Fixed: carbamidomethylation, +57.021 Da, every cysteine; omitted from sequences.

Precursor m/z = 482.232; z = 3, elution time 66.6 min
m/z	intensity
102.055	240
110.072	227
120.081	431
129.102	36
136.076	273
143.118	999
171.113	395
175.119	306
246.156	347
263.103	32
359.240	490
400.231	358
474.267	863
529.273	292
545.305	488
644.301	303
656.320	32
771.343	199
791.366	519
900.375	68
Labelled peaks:
474.267: y4
359.240: y3
545.305: y5
246.156: y2
175.119: y1
136.076: imm. Y
102.055: imm. E
110.072: imm. H
771.343: b7
656.320: b6
Peptide matches:
* LAHNYGDEADIAR - 0.99
Mods: none | Calculated monoisotopic mass: 1443.6743 Da | Intensity explained: 50% | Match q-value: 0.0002 | Source protein: tRNA 2-(methylsulfanyl)-N(6)-isopentenyladenosine(37) hydroxylase (miaE, Q88KV1) | Species: Pseudomonas putida

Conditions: The sample analysed here came from Pseudomonas putida KT2440. The protease here was trypsin. Acquisition was done on LTQ Orbitrap XL.